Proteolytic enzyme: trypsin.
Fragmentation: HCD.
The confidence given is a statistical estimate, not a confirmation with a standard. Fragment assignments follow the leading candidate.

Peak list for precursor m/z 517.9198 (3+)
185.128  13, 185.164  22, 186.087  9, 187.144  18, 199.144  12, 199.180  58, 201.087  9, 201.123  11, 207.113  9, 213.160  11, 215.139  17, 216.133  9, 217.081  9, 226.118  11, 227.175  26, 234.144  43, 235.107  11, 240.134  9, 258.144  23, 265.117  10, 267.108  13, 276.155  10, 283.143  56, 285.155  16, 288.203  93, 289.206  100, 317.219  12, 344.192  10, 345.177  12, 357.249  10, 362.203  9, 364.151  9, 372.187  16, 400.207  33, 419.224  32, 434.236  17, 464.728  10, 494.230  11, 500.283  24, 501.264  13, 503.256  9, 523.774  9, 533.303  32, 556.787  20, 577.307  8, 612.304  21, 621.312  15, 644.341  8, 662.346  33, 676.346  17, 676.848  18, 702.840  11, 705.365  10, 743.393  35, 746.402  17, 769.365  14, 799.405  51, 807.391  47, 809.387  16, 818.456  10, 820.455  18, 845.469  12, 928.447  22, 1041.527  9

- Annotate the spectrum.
  y4+: 434.236
y5+: 533.303
y6+: 662.346
y7+: 799.405
y7++: 400.207
y8+: 928.447
y8++: 464.728
y9+: 1041.527
y10++: 556.787
y11++: 621.312
y12++: 702.840
y6-H2O+: 644.341
y11-H2O++: 612.304
a2+: 283.143
int YEA: 364.151

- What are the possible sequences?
  FYEALEHEVSTAR (high)